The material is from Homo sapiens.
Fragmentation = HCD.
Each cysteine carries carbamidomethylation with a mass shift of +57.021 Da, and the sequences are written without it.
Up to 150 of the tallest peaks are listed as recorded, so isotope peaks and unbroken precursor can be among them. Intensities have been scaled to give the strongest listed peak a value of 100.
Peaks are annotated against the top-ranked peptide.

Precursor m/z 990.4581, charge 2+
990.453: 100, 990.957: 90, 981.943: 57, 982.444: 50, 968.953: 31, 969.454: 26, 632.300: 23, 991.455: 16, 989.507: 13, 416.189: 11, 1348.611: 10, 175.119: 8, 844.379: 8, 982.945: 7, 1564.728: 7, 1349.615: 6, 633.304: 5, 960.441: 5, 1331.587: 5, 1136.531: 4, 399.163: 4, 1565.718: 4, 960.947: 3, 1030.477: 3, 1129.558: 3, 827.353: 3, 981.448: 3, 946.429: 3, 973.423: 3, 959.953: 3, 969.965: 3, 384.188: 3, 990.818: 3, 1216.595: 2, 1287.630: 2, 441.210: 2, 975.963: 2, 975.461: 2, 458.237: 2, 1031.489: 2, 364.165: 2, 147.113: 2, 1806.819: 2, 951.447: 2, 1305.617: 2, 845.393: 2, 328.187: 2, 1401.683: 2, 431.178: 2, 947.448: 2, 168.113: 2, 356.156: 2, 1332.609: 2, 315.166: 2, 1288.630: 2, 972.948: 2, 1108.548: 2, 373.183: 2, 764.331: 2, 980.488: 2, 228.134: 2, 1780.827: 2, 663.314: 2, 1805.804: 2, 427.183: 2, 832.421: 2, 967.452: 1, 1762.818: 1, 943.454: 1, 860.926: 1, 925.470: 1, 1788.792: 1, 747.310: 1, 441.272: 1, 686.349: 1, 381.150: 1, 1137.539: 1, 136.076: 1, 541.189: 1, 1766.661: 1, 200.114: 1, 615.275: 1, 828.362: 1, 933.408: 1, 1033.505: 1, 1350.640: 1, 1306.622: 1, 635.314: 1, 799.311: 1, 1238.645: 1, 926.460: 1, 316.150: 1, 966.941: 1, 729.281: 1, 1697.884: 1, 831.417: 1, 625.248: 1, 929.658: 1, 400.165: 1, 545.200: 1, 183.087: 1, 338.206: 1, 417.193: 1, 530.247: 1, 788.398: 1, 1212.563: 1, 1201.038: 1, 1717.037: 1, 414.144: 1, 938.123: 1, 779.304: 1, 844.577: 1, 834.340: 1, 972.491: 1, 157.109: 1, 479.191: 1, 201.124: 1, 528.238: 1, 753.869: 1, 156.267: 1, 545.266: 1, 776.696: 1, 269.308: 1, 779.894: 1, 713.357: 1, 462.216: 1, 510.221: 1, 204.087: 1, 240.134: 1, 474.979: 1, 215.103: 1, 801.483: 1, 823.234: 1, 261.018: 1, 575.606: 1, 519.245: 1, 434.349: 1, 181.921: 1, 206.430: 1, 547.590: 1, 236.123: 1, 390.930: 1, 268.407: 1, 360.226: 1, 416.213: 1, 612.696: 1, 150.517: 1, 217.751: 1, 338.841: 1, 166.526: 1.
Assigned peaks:
136.076,imm Y
157.109,y1-H2O
175.119,y1
200.114,b1
384.188,y3-NH3
399.163,b3-NH3
400.165,b3-NH3 M+1
416.189,b3
417.193,b3 M+1
441.210,y4-NH3
458.237,y4
519.245,b9 2+
528.238,y5-NH3
545.266,y5
615.275,y6-NH3
632.300,y6
633.304,y6 M+1
635.314,y13-H2O 2+
747.310,b6-NH3
764.331,b6
827.353,y8-NH3
828.362,y8-NH3 M+1
834.340,b7-NH3
844.379,y8
933.408,b8-NH3
943.454,y9
981.448,precursor-H2O 2+
981.943,precursor-NH3 2+
982.444,precursor-NH3 2+ M+1
982.945,precursor-NH3 2+ M+2
990.453,precursor 2+
990.957,precursor 2+ M+1
991.455,precursor 2+ M+2
1030.477,y10
1031.489,y10 M+1
1129.558,y11
1136.531,b10
1137.539,b10 M+1
1216.595,y12
1287.630,y13
1288.630,y13 M+1
1331.587,b12-NH3
1348.611,b12
1349.615,b12 M+1
1401.683,y14
1564.728,y15
1565.718,y15 M+1
1780.827,y17
1788.792,b17-NH3
1805.804,b17
1806.819,b17 M+1
Top candidate: [Carbamyl]-RTDYNASVSVPDSSGPER
Reliability: 99%
Mods: carbamylation on the N-terminus
Theoretical neutral mass: 1978.8981 Da
Error: +1.8 ppm
Matched intensity: 71%
From protein: Heterogeneous nuclear ribonucleoprotein K (HNRNPK, P61978)
Location: 69-86
Precursor neutral mass: 1978.902 Da
Order not fixed by the main ion series: T2-D3, P11-D12, G15-E17